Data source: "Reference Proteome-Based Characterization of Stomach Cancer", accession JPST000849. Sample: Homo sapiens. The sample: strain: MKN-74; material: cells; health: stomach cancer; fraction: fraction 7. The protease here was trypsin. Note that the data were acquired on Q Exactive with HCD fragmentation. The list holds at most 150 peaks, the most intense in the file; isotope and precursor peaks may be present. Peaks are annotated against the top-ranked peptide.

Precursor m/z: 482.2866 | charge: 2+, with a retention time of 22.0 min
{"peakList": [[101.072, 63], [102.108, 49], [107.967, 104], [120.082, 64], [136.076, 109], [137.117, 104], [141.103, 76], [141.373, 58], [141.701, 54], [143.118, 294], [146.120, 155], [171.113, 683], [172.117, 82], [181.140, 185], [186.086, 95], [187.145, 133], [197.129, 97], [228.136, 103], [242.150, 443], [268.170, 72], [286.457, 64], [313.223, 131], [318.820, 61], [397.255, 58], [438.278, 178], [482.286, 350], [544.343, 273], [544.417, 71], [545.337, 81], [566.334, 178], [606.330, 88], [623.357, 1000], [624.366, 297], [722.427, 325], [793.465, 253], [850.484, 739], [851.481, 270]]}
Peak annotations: 101.072 Q immonium, 143.118 a(2), 171.113 b(2), 172.117 b(2) 13C, 181.140 y(1), 186.086 internal GQ, 228.136 internal GAV, 242.150 b(3), 268.170 y(2), 438.278 y(4), 482.286 precursor++, 566.334 y(5), 606.330 y(6)-NH3, 623.357 y(6), 624.366 y(6) 13C, 722.427 y(7), 793.465 y(8), 850.484 y(9), 851.481 y(9) 13C
Putative peptide: IGAVGQAVSR(+6.02)
Certainty: 99%
Modifications: a heavy SILAC label on R10
Elemental formula: C34[13C]6H72N14O13
Theoretical neutral mass: 962.5605 Da
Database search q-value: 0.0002
From protein: SUN domain-containing protein 1 (SUN1, O94901)
Position in protein: 230-239
Precursor neutral mass: 962.559 Da